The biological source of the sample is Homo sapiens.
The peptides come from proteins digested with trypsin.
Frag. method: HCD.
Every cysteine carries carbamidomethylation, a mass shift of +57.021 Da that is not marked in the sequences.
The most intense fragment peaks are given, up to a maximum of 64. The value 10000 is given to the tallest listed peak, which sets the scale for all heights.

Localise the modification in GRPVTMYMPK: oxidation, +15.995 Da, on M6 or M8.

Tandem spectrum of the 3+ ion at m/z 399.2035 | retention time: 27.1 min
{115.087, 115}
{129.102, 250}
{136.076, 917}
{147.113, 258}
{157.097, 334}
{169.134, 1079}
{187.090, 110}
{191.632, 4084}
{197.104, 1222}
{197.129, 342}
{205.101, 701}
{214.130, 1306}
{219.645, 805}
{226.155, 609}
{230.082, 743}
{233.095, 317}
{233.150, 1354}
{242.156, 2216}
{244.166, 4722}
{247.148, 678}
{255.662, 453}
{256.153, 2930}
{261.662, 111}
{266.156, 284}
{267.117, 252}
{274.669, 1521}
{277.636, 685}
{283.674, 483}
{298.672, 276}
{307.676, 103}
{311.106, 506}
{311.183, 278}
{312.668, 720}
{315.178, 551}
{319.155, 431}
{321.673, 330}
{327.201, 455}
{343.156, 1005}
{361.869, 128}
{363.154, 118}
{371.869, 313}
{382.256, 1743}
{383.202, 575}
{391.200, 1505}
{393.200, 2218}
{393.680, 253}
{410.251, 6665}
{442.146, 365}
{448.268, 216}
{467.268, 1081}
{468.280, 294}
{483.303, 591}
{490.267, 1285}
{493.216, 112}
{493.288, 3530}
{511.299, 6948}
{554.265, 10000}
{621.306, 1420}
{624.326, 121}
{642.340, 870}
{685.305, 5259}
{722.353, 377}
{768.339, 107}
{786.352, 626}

The site is M8, that is, GRPVTMYM(+15.99)PK. With the modification on M8 there is a fit to y3 at 391.200, y4 at 554.265 and b6 at 642.340; with it on M6 there is not.

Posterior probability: 99%
Peak assignments:
129.102 → y1-H2O
136.076 → immonium Y
147.113 → y1
169.134 → PV-CO internal
197.104 → b2-NH3
197.129 → PV internal
205.101 → TM-CO internal
214.130 → b2
226.155 → y2-H2O
233.095 → TM internal
244.166 → y2
247.148 → b5-H2O^2
256.153 → b5^2
277.636 → y4^2
311.106 → YM(+15.99) internal
311.183 → b3
312.668 → b6-H2O^2
321.673 → b6^2
327.201 → y3-CH4SO
343.156 → y5^2
382.256 → a4
391.200 → y3
393.200 → parent-H2O^3
393.680 → y6^2
410.251 → b4
442.146 → MYM(+15.99) internal
483.303 → a5
490.267 → y4-CH4SO
493.288 → b5-H2O
511.299 → b5
554.265 → y4
621.306 → y5-CH4SO
624.326 → b6-H2O
642.340 → b6
685.305 → y5
722.353 → y6-CH4SO
768.339 → y6-H2O
786.352 → y6